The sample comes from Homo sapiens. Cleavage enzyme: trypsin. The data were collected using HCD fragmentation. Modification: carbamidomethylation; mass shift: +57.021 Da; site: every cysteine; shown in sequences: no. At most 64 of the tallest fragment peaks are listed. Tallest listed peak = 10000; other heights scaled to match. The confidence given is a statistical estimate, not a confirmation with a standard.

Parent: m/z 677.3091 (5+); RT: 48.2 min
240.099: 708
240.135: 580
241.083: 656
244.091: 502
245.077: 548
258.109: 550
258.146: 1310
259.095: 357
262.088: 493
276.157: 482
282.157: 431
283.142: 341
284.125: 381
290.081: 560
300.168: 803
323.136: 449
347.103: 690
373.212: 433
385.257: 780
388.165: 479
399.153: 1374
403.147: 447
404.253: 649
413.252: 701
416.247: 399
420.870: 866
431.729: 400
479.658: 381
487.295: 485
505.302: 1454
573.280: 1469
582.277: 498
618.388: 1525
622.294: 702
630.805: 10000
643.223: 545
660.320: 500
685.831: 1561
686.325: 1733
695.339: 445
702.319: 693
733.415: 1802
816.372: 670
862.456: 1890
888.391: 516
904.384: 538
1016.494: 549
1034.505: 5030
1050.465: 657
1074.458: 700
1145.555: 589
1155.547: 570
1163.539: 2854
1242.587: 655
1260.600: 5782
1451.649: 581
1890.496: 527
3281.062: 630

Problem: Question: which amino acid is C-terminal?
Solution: Lysine (K).

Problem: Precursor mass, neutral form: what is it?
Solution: The expression (m/z − 1.00728) × 5 evaluates to 3381.509 Da.

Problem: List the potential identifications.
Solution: GKNICEGGEEMDNKFGVEQPEGDEDLTKEK
Estimated probability: 99%

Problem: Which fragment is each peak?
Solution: 630.81 -> y11^2, 1260.60 -> y11, 1034.51 -> y9, 1163.54 -> y10, 862.46 -> y7, 733.42 -> y6, 686.33 -> y12-17^2, 685.83 -> y12-18^2, 618.39 -> y5, 573.28 -> b5, 505.30 -> y4, 399.15 -> int. PEGD, 258.15 -> y2-18, 420.87 -> y11^3, 300.17 -> b3, 385.26 -> a4, 240.10 -> int. EQ-18, 622.29 -> y11-17^2, 413.25 -> b4, 1074.46 -> b10, 702.32 -> b6, 347.10 -> int. CEG, 816.37 -> b8, 241.08 -> int. EE-18, 1242.59 -> y11-18, 404.25 -> y3, 290.08 -> int. CE, 258.11 -> int. EQ, 1016.49 -> y9-18, 245.08 -> int. DE, 643.22 -> int. PEGDED, 582.28 -> y10^2, 262.09 -> int. CE-28, 487.30 -> y4-18, 276.16 -> y2, 388.17 -> int. NIC, 282.16 -> b3-18, 431.73 -> y7^2, 284.13 -> int. PEG, 259.10 -> int. EE, 283.14 -> b3-17

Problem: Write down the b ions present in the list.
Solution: b3, b4, b5, b6, b8 and b10.

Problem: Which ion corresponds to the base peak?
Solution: m/z 630.805 is y11^2: the last 11 residues (PEGDEDLTKEK), charge 2+.

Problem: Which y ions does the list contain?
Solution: y2, y3, y4, y5, y6, y7, y9, y10 and y11.

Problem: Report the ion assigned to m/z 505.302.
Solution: The ion observed at m/z 505.302 is y4. It represents the last 4 residues (TKEK), charge 1+.